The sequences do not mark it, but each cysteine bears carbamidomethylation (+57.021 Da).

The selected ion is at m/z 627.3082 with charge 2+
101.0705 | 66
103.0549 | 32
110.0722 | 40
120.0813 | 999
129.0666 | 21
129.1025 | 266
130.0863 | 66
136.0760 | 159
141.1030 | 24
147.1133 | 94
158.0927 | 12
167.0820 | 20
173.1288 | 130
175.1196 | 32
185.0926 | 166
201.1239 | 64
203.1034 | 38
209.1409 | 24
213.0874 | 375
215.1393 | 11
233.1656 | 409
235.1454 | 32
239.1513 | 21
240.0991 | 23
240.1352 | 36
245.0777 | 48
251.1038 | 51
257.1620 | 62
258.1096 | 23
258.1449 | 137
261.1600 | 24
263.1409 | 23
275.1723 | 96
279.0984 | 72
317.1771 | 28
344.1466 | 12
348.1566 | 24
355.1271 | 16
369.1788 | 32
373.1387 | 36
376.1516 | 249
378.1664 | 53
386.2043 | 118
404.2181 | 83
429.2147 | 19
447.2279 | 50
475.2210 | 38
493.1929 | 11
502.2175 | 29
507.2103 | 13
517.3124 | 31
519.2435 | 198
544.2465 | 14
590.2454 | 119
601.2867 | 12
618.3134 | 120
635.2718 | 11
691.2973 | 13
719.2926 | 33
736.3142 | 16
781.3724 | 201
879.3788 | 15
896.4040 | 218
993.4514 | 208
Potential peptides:
1. FLPDYVDEQK: 99%
Formula: C58H84N12O19 | Monoisotopic mass: 1252.5976 Da | Mass error: +3.4 ppm | Explained intensity: 87% | Backbone bonds with an ion: 8 of 9 | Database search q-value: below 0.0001 | From protein: Pyruvate, phosphate dikinase (ppdK, A0A0B7GVS2) | Residues the ladder does not order: F1-L2
Identified fragments: 147.1133 (y1); 275.1723 (y2); 404.2181 (y3); 519.2435 (y4); 618.3134 (y5); 781.3724 (y6); 896.4040 (y7); 993.4514 (y8); 261.1600 (b2); 129.1025 (y1-H2O); 130.0863 (y1-NH3); 257.1620 (y2-H2O); 258.1449 (y2-NH3); 386.2043 (y3-H2O); 502.2175 (y4-NH3); 601.2867 (y5-NH3); 879.3788 (y7-NH3); 233.1656 (a2); 185.0926 (PD-CO internal); 213.0874 (PD internal); 235.1454 (YV-CO internal); 240.0991 (EQ-H2O internal); 245.0777 (DE internal); 251.1038 (DY-CO internal); 258.1096 (EQ internal); 263.1409 (YV internal); 279.0984 (DY internal); 344.1466 (VDE internal); 355.1271 (DEQ-H2O internal); 373.1387 (DEQ internal); 376.1516 (PDY internal); 378.1664 (DYV internal); 475.2210 (PDYV internal); 493.1929 (DYVD internal); 507.2103 (YVDE internal); 590.2454 (PDYVD internal); 719.2926 (PDYVDE internal); 101.0705 (Q immonium); 120.0813 (F immonium); 136.0760 (Y immonium)

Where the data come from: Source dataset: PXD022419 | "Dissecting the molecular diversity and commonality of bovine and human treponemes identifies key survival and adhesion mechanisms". Sample details: material: cell pellet. Proteins were subjected to digestion with trypsin. MS used: Q Exactive.